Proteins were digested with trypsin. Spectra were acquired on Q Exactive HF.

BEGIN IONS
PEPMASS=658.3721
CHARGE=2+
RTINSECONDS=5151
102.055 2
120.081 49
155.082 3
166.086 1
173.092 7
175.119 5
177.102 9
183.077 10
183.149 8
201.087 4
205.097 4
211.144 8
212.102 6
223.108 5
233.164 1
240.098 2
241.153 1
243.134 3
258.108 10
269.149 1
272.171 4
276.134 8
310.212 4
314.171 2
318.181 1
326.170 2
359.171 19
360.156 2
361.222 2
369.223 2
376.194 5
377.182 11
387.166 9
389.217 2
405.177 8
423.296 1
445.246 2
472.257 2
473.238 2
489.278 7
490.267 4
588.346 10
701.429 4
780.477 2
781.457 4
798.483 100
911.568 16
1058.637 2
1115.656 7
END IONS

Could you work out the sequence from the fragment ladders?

Precursor m/z = 658.3721, charge = 2+, neutral mass = 1314.730 Da.

From the C-terminus, the y series, with water plus one proton (19.018) as its origin:
y1 175.119: +156.101 = R
y3 376.194: +201.075 = perhaps N + S (order unknown)
y4 489.278: +113.084 = L/I
y5 588.346: +99.068 = V
y6 701.429: +113.083 = L/I
y7 798.483: +97.054 = P
y8 911.568: +113.085 = L/I
y9 1058.637: +147.069 = F
y10 1115.656: +57.019 = G
The whole peptide (MH+) lies 200.08 above the last y ion, matching perhaps A + E (order unknown)

b fragments, read from the N-terminus, starting with one proton (1.007):
b2 201.087: +200.080 = perhaps A + E (order unknown)
b3 258.108: +57.021 = G
b4 405.177: +147.069 = F

Together the steps give <200.080>GFLPLVL<201.075>R, with each open stretch written as its mass. Leu and Ile weigh the same, so both are written L.

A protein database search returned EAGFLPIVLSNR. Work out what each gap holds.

Gap 200.080 -> EA (200.080)
Gap 201.075 -> SN (201.075)
Calculated mass 1314.730 Da; observed 1314.730 Da.

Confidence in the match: 99%
Fragment matches:
798.483  y7
120.081  imm. F
359.171  y3-NH3
911.568  y8
377.182  a4
258.108  b3
588.346  y5
183.077  b2-H2O
177.102  internal-GF-CO
387.166  b4-H2O
276.134  internal-AGF
211.144  internal-LP
183.149  internal-LP-CO
405.177  b4
489.278  y4
1115.656  y10
173.092  a2
175.119  y1
376.194  y3
701.429  y6
201.087  b2
310.212  internal-PIV
205.097  internal-GF
781.457  y7-NH3
102.055  a1
240.098  b3-H2O
389.217  internal-AGFL
1058.637  y9
780.477  y7-H2O
318.181  internal-GFL
423.296  internal-LPIV